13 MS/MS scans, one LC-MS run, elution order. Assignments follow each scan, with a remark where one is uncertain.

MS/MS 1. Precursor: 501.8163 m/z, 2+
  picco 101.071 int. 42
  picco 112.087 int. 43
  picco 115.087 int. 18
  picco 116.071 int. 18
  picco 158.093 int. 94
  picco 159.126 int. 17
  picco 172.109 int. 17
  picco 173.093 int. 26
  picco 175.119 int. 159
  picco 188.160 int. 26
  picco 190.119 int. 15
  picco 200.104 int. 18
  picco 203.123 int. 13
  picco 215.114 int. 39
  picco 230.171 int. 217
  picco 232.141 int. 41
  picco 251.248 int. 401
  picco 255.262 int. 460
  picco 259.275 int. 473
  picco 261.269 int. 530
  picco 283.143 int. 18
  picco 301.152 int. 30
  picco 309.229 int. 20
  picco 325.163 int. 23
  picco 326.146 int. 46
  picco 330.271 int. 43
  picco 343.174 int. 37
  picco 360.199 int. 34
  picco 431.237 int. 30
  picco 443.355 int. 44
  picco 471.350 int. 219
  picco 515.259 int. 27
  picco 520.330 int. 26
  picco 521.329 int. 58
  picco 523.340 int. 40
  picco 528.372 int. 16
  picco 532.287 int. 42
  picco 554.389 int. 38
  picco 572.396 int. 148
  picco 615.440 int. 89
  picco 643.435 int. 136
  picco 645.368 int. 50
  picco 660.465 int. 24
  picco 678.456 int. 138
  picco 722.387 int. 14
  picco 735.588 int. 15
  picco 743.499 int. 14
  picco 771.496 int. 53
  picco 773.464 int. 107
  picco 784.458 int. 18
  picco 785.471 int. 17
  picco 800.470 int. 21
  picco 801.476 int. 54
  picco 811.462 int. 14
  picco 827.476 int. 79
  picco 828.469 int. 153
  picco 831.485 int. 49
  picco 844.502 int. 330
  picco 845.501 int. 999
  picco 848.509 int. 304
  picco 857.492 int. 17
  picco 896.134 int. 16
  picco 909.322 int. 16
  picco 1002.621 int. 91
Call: K[+229.1629]LTAQGR
Match confidence: fairly confident
Peak labels:
ion	m/z
b2	471.350
tag ion	230.171
y1	175.119
b3	572.396
b4	643.435
y1-NH3	158.093
precursor	1002.621
a4	615.440
b5	771.496
y6	645.368
a2	443.355
a1	330.271
immonium R-NH3	112.087
immonium Q	101.071
y5	532.287
y2	232.141
y2-NH3	215.114
b3-H2O	554.389
y3-NH3	343.174
y3	360.199
y4	431.237
y5-NH3	515.259
a5	743.499

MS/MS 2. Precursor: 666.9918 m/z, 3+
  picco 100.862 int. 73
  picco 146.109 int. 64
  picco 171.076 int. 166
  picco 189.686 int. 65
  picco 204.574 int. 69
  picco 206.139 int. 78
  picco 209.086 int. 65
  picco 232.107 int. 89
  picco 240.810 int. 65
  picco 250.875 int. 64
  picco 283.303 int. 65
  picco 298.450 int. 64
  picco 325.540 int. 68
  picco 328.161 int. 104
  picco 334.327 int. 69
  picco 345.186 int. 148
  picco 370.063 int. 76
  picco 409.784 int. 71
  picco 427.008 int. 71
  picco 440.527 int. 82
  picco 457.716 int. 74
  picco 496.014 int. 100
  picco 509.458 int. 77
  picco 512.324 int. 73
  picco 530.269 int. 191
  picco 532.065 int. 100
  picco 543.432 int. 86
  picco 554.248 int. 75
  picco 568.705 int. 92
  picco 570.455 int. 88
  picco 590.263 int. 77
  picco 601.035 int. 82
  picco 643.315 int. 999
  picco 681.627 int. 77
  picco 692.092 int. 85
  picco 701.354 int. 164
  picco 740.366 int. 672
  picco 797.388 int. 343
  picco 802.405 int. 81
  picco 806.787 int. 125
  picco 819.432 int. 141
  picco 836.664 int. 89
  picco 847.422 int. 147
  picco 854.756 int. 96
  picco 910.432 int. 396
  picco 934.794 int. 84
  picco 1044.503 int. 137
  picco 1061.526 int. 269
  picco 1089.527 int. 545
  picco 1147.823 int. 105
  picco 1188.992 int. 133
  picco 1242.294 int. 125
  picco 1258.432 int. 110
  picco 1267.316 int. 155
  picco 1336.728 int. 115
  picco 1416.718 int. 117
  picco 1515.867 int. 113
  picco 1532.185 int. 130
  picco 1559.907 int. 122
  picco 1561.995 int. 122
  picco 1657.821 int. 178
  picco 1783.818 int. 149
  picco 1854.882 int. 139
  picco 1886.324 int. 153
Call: [+229.1629]-RGSMGEAGNP[+15.9949]GPP[+15.9949]GQP[+15.9949]GR
Match confidence: tentative
Peak labels:
ion	m/z
y6	643.315
y7	740.366
b9	1089.527
y9	910.432
y8	797.388
a9	1061.526
y5	530.269
internal P[+15.9949]G	171.076
b5-NH3	701.354
y3	345.186
b6	847.422
a6	819.432
y3-NH3	328.161

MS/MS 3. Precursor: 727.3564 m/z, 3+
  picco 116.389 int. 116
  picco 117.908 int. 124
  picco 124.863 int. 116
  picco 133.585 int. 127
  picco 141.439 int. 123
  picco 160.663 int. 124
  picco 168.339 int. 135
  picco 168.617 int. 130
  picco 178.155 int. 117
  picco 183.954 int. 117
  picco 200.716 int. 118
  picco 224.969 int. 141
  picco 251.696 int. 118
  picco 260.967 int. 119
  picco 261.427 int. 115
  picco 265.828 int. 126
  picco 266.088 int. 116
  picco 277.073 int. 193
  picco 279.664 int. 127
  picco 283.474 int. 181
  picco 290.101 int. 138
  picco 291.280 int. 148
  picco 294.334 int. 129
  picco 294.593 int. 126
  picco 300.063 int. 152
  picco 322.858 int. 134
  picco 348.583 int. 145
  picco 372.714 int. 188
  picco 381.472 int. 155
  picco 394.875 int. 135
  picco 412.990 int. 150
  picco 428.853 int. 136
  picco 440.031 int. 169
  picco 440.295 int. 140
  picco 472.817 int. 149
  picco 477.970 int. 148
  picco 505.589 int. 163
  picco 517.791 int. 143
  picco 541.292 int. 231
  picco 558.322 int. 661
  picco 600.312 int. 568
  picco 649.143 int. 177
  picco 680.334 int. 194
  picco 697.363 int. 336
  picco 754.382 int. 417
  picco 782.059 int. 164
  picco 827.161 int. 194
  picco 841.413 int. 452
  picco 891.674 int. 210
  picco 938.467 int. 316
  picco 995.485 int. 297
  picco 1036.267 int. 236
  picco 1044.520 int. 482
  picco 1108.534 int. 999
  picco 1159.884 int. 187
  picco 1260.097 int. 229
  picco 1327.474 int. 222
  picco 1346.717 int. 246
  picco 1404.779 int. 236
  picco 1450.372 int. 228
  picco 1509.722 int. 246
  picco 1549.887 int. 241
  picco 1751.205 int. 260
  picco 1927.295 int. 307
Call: [+229.1629]-RGDPGTDGSP[+15.9949]GPSGPP[+15.9949]GPTGR
Match confidence: doubtful
Peak labels:
ion	m/z
y12	1108.534
b3	558.322
y6	600.312
y9	841.413
y8	754.382
y7	697.363
y10	938.467
y11	995.485
b3-NH3	541.292
y7-NH3	680.334
b3++	279.664

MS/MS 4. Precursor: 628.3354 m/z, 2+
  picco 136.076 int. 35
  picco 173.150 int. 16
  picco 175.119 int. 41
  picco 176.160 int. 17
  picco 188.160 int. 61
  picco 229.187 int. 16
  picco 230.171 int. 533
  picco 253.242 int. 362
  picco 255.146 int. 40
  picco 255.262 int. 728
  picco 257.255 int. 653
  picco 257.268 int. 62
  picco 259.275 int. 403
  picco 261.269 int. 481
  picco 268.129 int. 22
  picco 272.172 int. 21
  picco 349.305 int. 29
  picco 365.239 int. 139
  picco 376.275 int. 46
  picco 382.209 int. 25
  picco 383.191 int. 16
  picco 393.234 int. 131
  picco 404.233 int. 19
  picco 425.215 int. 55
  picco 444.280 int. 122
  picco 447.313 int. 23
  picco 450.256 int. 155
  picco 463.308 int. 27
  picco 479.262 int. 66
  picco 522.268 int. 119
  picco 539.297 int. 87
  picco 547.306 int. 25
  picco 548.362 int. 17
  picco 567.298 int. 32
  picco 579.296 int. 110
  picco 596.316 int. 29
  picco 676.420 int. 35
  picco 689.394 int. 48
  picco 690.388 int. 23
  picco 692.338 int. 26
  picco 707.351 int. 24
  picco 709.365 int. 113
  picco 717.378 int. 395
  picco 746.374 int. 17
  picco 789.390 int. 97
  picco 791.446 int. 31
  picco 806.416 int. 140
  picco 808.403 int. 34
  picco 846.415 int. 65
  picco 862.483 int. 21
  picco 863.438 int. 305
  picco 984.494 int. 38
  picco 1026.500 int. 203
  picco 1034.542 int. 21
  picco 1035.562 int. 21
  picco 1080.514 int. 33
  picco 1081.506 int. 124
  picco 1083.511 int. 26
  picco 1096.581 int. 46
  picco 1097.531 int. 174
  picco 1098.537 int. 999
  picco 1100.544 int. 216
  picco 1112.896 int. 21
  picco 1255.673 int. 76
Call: [+229.1629]-YGPP[+15.9949]GPP[+15.9949]GPR
Match confidence: leaning
Peak labels:
ion	m/z
tag ion	230.171
b5	717.378
y9	863.438
b2	450.256
y8	806.416
a1	365.239
b1	393.234
y5-NH3	522.268
y7	709.365
y8-NH3	789.390
y5	539.297
precursor	1255.673
y9-NH3	846.415
y4-NH3	425.215
y1	175.119
y2-NH3	255.146
b8	984.494
immonium Y	136.076
y6	596.316
y7-NH3	692.338
b3	547.306
internal GPP[+15.9949]	268.129
y2	272.172

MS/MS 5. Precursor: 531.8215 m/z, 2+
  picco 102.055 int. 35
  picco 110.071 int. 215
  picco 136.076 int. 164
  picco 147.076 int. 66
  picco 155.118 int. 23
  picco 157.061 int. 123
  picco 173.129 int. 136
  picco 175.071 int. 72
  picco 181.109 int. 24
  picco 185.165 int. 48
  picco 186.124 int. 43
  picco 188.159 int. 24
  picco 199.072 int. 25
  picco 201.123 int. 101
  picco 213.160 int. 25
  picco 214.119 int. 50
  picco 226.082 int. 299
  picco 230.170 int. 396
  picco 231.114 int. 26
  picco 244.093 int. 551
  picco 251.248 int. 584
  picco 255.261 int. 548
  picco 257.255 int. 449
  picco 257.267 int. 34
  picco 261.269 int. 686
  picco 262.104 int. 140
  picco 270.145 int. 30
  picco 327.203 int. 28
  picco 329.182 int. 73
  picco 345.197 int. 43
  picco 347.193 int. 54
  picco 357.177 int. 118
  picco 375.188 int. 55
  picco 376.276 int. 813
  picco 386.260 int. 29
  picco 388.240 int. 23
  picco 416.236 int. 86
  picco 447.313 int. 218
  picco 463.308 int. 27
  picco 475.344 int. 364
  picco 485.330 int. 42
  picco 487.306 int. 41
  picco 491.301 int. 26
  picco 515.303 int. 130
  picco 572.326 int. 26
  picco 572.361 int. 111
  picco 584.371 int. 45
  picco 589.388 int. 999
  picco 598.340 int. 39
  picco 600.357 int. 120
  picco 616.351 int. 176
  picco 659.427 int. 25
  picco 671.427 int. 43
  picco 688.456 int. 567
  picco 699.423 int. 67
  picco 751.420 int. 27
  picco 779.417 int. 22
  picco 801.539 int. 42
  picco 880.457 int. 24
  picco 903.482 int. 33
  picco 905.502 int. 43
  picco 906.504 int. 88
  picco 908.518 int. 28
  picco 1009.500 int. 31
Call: SSSLVNVK[+229.1629]
Match confidence: confident
Peak labels:
ion	m/z
y3	589.388
y1	376.276
y4	688.456
b3-H2O	244.093
tag ion	230.170
y2	475.344
b3	262.104
internal SL-CO	173.129
b2-H2O	157.061
b4-H2O	357.177
y3-NH3	572.361
internal SL	201.123
b2	175.071
a2	147.076
b4	375.188
a4	347.193
internal VN	214.119
internal LV-CO	185.165
internal VN-CO	186.124
y4-NH3	671.427
y5	801.539
internal LVN	327.203
internal LV	213.160

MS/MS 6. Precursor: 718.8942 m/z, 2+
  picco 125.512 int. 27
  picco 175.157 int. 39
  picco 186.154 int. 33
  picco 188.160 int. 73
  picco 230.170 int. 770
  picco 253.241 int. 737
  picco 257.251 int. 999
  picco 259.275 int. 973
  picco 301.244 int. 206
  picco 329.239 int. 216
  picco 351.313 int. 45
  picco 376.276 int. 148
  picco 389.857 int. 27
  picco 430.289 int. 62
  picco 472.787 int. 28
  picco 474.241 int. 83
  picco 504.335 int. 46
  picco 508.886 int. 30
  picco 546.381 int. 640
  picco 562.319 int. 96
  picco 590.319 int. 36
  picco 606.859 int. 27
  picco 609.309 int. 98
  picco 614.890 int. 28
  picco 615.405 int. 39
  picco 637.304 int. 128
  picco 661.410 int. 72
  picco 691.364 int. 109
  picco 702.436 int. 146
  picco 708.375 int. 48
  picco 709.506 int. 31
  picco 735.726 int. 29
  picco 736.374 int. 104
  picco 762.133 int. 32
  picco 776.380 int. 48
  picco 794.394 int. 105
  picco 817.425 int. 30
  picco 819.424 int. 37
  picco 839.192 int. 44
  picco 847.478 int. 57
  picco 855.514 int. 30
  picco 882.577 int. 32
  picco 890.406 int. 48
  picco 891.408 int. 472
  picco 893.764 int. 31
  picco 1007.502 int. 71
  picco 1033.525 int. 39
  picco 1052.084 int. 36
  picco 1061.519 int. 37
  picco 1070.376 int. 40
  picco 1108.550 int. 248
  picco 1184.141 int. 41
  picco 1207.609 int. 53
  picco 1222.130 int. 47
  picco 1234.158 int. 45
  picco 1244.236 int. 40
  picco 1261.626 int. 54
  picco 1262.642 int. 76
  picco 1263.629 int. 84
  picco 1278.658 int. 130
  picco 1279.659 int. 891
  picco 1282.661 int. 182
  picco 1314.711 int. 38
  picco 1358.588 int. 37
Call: [+229.1629]-VTC[+57.0215]EGN[+0.9840]GLK[+229.1629]
Match confidence: confident
Peak labels:
ion	m/z
tag ion	230.170
y3	546.381
b6	891.408
y8	1108.550
b1	329.239
a1	301.244
y1	376.276
a3	562.319
y4	661.410
y7	1007.502
b2	430.289
y6	847.478
b5	776.380
a8	1033.525
b8	1061.519
b3	590.319

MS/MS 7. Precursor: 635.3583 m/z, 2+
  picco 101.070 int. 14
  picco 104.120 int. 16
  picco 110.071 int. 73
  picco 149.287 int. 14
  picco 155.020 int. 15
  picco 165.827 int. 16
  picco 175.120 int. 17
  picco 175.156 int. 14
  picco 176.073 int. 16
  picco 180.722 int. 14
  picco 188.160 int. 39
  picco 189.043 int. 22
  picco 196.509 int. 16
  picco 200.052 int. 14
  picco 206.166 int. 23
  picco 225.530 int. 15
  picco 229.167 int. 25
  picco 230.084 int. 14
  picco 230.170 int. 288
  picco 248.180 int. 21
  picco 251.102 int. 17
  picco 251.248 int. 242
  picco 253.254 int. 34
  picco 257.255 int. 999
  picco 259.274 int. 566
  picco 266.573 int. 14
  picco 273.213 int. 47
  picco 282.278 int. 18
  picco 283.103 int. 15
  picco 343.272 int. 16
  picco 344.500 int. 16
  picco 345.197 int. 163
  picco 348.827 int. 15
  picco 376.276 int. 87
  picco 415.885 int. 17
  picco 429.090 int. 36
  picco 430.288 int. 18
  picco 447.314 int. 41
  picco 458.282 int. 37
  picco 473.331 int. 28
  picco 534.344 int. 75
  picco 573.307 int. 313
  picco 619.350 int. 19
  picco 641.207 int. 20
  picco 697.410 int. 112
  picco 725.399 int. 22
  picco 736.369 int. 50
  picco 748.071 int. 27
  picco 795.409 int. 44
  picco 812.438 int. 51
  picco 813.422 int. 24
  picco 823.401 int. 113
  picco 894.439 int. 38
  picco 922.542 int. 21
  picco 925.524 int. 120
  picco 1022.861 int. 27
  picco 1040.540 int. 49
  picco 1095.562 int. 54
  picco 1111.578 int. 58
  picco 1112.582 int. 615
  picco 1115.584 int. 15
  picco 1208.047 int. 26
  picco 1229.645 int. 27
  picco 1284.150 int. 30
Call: [+229.1629]-DLDYSAK[+229.1629]
Match confidence: confident
Peak labels:
ion	m/z
b3	573.307
tag ion	230.170
b1	345.197
y6	925.524
b5	823.401
y4	697.410
y1	376.276
y3	534.344
y5	812.438
b4	736.369
y5-NH3	795.409
y2	447.314
b6	894.439
b2	458.282
a2	430.288

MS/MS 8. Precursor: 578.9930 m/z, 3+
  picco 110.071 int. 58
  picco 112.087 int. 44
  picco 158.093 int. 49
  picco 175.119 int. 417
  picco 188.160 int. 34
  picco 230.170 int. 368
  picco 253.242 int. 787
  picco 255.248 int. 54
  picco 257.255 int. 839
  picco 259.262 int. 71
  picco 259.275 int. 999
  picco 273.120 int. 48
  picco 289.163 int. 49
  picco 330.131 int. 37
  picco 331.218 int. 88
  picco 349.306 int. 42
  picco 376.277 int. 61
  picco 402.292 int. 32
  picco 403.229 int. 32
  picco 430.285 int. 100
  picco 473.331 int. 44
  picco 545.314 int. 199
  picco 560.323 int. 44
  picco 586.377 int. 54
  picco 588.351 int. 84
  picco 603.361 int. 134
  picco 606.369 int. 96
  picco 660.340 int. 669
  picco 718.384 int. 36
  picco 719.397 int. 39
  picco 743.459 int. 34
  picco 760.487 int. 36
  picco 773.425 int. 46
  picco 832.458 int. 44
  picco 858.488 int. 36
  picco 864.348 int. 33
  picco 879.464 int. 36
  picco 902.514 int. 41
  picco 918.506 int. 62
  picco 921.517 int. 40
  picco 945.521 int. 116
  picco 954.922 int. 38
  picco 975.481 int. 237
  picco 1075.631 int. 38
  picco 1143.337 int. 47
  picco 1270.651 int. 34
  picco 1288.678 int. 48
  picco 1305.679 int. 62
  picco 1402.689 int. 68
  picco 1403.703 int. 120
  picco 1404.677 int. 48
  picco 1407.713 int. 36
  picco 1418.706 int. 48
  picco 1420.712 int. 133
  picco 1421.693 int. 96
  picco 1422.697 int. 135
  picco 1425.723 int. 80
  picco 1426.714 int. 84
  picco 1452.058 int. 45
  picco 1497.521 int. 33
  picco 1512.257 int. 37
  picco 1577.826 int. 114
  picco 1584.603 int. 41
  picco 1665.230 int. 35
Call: [+229.1629]-TVDDLSN[+0.9840]K[+229.1629]IDR
Match confidence: confident
Peak labels:
ion	m/z
b4	660.340
y1	175.119
tag ion	230.170
b7	975.481
b3	545.314
y6-NH3	945.521
b2	430.285
b1	331.218
y9	1305.679
internal N[+0.9840]K[+229.1629]I	586.377
y1-NH3	158.093
y2-NH3	273.120
b5	773.425
internal SN[+0.9840]K[+229.1629]	560.323
immonium R-NH3	112.087
y7	1075.631
internal VDD	330.131
y4	760.487
y5-NH3	858.488
y4-NH3	743.459
a2	402.292
y3	403.229

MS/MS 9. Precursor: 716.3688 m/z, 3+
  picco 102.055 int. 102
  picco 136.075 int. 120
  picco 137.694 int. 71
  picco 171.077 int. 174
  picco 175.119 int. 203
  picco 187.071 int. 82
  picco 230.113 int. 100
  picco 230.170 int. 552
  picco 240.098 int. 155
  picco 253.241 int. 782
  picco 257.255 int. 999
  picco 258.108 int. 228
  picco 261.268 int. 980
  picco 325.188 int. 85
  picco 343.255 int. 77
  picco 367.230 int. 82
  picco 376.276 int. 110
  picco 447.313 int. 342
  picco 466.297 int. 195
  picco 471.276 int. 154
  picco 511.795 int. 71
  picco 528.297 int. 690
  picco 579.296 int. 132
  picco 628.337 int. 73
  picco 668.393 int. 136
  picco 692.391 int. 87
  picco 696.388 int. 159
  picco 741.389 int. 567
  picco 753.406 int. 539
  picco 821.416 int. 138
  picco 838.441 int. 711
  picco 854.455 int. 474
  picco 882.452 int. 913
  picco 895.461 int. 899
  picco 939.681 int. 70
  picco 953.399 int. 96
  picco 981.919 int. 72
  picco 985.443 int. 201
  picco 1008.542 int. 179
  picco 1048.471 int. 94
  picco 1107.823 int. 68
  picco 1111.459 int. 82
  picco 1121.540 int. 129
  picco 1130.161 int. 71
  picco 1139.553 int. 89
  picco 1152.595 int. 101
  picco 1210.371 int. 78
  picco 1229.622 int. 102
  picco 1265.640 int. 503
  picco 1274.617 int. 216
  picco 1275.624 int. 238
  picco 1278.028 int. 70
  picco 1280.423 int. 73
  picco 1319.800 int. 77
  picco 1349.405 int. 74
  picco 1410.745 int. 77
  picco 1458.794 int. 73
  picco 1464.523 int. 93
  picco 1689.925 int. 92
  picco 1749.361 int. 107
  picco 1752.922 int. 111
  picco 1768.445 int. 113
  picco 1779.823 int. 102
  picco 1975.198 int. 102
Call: [+229.1629]-GPSGPAGEP[+15.9949]GSLGPP[+15.9949]GPIGER
Match confidence: leaning
Peak labels:
ion	m/z
b8	882.452
y9	895.461
y8	838.441
b4	528.297
y7	741.389
tag ion	230.170
b7	753.406
y13	1265.640
a8	854.455
internal AGE	258.108
y1	175.119
y10	1008.542
internal P[+15.9949]G	171.077
b6	696.388
internal AGE-H2O	240.098
b3	471.276
y8-NH3	821.416
a6	668.393
b11-H2O	1121.540
immonium E	102.055
y12	1152.595
b11	1139.553
internal GPIG	325.188
internal GE	187.071
y6	628.337

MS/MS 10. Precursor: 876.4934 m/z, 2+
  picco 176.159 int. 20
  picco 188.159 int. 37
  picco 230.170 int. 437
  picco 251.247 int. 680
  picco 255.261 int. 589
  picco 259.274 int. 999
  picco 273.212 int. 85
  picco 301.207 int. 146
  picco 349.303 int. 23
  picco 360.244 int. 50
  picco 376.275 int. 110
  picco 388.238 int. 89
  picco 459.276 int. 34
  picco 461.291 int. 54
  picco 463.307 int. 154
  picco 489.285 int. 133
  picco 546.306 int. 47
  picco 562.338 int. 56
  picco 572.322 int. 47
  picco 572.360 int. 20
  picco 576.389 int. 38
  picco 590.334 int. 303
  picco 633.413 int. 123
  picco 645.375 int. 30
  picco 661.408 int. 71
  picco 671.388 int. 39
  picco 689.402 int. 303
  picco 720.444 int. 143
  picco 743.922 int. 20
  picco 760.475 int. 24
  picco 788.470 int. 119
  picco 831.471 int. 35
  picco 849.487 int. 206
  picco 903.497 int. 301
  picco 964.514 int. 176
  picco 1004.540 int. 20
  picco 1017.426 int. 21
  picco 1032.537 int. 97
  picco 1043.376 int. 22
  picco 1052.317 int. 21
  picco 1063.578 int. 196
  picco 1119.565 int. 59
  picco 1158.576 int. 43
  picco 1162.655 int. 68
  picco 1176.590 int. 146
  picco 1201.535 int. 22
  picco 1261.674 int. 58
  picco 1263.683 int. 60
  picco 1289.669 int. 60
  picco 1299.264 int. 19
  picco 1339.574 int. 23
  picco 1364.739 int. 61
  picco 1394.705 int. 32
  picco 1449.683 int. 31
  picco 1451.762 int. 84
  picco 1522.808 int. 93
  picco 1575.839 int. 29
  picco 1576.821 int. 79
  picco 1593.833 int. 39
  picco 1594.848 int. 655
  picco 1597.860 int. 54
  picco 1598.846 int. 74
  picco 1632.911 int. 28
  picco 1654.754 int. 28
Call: [+229.1629]-ASTTVVDESGISK[+229.1629]
Match confidence: leaning
Peak labels:
ion	m/z
tag ion	230.170
b5	689.402
b4	590.334
b7	903.497
y6	849.487
y8	1063.578
y7	964.514
y2	463.307
b10	1176.590
b1	301.207
y5	720.444
b3	489.285
y4	633.413
b6	788.470
y1	376.275
b8	1032.537
b2	388.238
a1	273.212
a5	661.408
y9	1162.655
y11	1364.739
b11	1289.669
b9	1119.565
a11	1261.674
a4	562.338
a3	461.291
a2	360.244
b4-H2O	572.322
b10-H2O	1158.576
b5-H2O	671.388
y3	576.389
y6-H2O	831.471
a6	760.475
a8	1004.540

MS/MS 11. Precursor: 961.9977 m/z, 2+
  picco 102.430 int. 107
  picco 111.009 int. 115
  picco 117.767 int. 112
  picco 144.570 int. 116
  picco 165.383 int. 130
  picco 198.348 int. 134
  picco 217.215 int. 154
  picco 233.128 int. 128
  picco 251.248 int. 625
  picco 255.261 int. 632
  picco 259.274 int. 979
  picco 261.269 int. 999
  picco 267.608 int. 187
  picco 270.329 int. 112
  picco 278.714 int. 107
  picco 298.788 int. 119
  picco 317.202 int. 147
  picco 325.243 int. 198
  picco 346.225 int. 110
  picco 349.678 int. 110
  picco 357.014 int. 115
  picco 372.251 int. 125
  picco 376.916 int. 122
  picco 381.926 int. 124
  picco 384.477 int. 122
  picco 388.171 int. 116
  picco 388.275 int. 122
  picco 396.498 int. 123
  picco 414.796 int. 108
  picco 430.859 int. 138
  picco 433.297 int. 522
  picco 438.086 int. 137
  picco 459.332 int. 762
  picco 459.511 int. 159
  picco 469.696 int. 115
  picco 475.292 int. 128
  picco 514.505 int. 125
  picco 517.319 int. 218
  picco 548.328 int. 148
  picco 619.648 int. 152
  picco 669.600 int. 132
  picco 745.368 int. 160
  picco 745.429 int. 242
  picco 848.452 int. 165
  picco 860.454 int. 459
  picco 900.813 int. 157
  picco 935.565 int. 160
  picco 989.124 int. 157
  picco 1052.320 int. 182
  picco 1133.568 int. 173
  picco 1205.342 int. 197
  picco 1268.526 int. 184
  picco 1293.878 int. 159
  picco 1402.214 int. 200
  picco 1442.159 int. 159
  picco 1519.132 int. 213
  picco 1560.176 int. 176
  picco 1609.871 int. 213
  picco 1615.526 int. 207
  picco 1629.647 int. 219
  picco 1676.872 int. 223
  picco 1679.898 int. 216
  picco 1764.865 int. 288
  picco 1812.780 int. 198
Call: [+229.1629]-SVTIDDIC[+57.0215]NQN[+0.9840]GK[+229.1629]
Match confidence: tentative
Peak labels:
ion	m/z
y2	433.297
b6	860.454
b5	745.429
b3	517.319
b8	1133.568
y11-H2O++	745.368
y3	548.328
b1	317.202
a2	388.275

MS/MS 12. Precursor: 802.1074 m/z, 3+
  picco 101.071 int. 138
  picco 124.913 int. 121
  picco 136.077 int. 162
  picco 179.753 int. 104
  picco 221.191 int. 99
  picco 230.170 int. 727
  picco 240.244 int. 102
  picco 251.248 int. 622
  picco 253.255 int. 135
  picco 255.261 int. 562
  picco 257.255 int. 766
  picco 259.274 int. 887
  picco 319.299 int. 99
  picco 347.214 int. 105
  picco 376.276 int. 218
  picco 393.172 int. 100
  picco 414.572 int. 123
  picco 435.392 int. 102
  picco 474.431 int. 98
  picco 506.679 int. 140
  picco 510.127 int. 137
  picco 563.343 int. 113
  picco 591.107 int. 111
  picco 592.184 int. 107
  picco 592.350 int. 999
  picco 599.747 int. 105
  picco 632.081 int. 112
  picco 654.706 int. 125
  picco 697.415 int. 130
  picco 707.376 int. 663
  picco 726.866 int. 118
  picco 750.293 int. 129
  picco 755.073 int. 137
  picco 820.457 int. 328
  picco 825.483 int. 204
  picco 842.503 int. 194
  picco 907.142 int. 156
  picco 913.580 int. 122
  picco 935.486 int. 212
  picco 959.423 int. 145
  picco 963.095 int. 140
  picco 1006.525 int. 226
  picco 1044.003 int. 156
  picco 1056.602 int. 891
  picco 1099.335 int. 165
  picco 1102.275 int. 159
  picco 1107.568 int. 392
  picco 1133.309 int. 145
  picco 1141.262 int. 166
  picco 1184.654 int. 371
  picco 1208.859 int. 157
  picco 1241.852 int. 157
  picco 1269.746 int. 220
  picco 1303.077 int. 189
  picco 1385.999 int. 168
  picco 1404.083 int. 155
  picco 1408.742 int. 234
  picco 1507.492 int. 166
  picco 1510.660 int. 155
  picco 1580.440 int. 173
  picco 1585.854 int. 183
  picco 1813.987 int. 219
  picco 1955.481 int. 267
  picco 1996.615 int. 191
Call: [+229.1629]-RSQLQVDQLTADLN[+0.9840]SEK[+229.1629]
Match confidence: confident
Peak labels:
ion	m/z
y3	592.350
b7	1056.602
tag ion	230.170
y4	707.376
y8	1107.568
b8	1184.654
y5	820.457
y7	1006.525
y1	376.276
y6	935.486
b5-NH3	825.483
b5	842.503
immonium Q	101.071
b4-NH3	697.415

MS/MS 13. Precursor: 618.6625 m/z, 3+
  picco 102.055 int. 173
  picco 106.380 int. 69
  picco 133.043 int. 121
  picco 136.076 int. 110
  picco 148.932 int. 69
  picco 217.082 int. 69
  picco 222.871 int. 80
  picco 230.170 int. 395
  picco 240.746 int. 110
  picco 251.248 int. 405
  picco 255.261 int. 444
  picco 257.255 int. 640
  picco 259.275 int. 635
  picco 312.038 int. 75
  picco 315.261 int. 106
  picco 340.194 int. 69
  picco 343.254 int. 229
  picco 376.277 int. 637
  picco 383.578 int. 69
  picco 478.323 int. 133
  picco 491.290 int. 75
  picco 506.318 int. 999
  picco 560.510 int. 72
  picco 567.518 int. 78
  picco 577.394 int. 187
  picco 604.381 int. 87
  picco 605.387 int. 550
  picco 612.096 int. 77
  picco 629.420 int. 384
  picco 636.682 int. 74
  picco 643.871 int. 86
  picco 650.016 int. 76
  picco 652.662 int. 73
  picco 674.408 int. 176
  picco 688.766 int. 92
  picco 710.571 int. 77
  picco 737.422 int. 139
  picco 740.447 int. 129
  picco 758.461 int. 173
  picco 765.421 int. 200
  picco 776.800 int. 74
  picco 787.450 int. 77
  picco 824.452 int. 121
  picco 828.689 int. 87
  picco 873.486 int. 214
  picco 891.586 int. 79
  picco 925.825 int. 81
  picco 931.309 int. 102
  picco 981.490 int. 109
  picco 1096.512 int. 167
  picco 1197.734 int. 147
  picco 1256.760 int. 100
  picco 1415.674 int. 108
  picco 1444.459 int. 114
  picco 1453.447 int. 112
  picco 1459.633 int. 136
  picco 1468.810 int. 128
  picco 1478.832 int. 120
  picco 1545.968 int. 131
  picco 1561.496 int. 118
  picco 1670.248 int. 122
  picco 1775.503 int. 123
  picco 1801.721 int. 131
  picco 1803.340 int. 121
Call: [+229.1629]-LYVC[+57.0215]SEDEGT[-18.0106]LK[+229.1629]
Match confidence: fairly confident
Peak labels:
ion	m/z
b2	506.318
y1	376.277
b3	605.387
tag ion	230.170
y4	629.420
b1	343.254
y6	873.486
b4	765.421
a3	577.394
immonium E	102.055
y5	758.461
b7	1096.512
a4	737.422
a2	478.323
y5-H2O	740.447
immonium C(cam)	133.043
immonium Y	136.076
b6	981.490
a1	315.261

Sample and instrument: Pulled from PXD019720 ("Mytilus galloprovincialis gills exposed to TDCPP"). The sample was sourced from Mytilus galloprovincialis. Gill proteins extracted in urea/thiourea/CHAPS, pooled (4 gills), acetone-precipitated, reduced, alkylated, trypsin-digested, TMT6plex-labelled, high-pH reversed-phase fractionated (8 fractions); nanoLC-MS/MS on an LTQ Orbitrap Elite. Recorded for this sample: run type: fraction series; material: gills; mixed conditions: control, solvent control (acetone) and TDCPP 10 µg/L at 7 and 28 days; extract: high pH reversed-phase peptide fraction; fraction: fraction 3. Digestion: trypsin. These spectra were measured on LTQ Orbitrap Elite.